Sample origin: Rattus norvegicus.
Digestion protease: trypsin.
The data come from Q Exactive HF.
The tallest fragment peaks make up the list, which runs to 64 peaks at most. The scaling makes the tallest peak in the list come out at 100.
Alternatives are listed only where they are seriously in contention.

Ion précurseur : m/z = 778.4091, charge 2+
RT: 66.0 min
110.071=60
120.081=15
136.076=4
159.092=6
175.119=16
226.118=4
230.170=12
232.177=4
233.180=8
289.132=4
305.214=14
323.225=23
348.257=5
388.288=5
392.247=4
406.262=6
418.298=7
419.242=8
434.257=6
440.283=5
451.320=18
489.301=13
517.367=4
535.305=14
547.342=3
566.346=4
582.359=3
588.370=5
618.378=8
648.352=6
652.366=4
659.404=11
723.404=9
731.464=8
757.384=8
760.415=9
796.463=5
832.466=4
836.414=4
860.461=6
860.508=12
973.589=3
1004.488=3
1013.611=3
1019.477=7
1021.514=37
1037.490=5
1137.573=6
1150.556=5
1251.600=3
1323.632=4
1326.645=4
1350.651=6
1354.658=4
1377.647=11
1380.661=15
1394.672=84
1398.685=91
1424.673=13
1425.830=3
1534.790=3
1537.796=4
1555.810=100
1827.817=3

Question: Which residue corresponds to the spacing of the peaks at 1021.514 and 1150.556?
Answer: Spacing 129.042 -> glutamate (E), residue mass 129.043.

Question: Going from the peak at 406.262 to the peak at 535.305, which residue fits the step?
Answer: A gap of 129.043 fits glutamate (E), residue mass 129.043.

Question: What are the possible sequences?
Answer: (tmtpro)-TEPQFTELMR, 0.99

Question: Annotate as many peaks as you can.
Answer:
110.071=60 ?
120.081=15 F immonium
136.076=4 ?
159.092=6 ?
175.119=16 y1
226.118=4 ?
230.170=12 ?
232.177=4 ?
233.180=8 ?
289.132=4 y2-NH3
305.214=14 whole tag
323.225=23 ?
348.257=5 ?
388.288=5 ?
392.247=4 ?
406.262=6 b1
418.298=7 ?
419.242=8 y3
434.257=6 ?
440.283=5 ?
451.320=18 ?
489.301=13 ?
517.367=4 ?
535.305=14 b2
547.342=3 ?
566.346=4 ?
582.359=3 ?
588.370=5 ?
618.378=8 ?
648.352=6 ?
652.366=4 ?
659.404=11 ?
723.404=9 ?
731.464=8 ?
757.384=8 ?
760.415=9 b4
796.463=5 ?
832.466=4 ?
836.414=4 ?
860.461=6 ?
860.508=12 ?
973.589=3 ?
1004.488=3 y8-NH3
1013.611=3 ?
1019.477=7 ?
1021.514=37 y8
1037.490=5 ?
1137.573=6 b7
1150.556=5 y9
1251.600=3 ?
1323.632=4 ?
1326.645=4 ?
1350.651=6 ?
1354.658=4 ?
1377.647=11 ?
1380.661=15 ?
1394.672=84 ?
1398.685=91 ?
1424.673=13 ?
1425.830=3 ?
1534.790=3 ?
1537.796=4 ?
1555.810=100 p
1827.817=3 ?